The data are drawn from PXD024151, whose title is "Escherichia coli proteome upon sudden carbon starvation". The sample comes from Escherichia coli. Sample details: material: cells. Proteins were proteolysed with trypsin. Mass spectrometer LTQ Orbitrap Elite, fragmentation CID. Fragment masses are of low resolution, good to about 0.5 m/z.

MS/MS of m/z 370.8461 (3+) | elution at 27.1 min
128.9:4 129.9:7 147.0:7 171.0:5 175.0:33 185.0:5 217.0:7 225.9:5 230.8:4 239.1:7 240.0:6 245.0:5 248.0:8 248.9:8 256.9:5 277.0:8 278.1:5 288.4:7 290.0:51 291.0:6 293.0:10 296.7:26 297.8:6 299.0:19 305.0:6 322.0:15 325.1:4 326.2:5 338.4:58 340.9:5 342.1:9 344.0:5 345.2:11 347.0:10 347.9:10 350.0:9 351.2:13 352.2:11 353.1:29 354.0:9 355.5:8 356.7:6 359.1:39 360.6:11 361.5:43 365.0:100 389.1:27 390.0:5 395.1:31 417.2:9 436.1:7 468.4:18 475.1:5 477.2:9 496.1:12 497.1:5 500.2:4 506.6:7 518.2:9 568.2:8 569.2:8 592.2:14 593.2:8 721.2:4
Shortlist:
#1 GKYEDEVDR, likely, 75%
Identified fragments: 175.0 [y1]; 290.0 [y2]; 361.5 [b6++]; 365.0 [p-H2O+++]; 389.1 [y3]; 390.0 [y3 iso1]; 518.2 [y4]